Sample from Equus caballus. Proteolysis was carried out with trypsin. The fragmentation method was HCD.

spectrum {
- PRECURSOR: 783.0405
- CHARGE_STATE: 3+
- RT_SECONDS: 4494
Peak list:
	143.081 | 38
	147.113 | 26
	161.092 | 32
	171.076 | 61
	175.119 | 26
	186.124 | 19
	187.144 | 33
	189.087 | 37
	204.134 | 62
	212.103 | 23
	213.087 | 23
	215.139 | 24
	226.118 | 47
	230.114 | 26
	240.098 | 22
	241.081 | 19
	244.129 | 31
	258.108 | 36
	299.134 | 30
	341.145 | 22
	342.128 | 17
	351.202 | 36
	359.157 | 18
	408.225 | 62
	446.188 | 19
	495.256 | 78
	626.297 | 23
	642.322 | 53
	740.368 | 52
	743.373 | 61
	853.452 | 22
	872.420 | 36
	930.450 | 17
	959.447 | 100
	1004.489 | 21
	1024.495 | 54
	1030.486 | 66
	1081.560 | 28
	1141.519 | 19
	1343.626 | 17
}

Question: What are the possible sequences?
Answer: {"STQETIDKTANQASETFSGFGK": "99%"}

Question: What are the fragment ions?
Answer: {"y9": 959.45, "y5": 495.26, "y10": 1030.49, "y2": 204.13, "y4": 408.23, "b2-H2O": 171.08, "y7": 743.37, "y6": 642.32, "b2": 189.09, "internal QE": 258.11, "y3": 351.20, "y8": 872.42, "internal TI-CO": 187.14, "a2": 161.09, "internal DK": 244.13, "b3-H2O": 299.13, "y1": 147.11, "internal TQ": 230.11, "internal TI": 215.14, "internal TQ-H2O": 212.10, "internal TQE-H2O": 341.15, "internal QE-H2O": 240.10, "b9": 1004.49, "y2-H2O": 186.12, "b4": 446.19, "y11-NH3": 1141.52, "internal TQE": 359.16, "y13": 1343.63}

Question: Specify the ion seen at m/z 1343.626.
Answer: What appears at m/z 1343.626 is y13, namely the last 13 residues (ANQASETFSGFGK), charge 1+.

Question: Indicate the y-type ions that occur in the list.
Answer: y1, y2, y3, y4, y5, y6, y7, y8, y9, y10 and y13.

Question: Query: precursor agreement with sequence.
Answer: We calculate m/z 783.0398, so the error is +0.9 ppm.

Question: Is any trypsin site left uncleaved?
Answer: Cleavage was missed after K8, for a total of 1.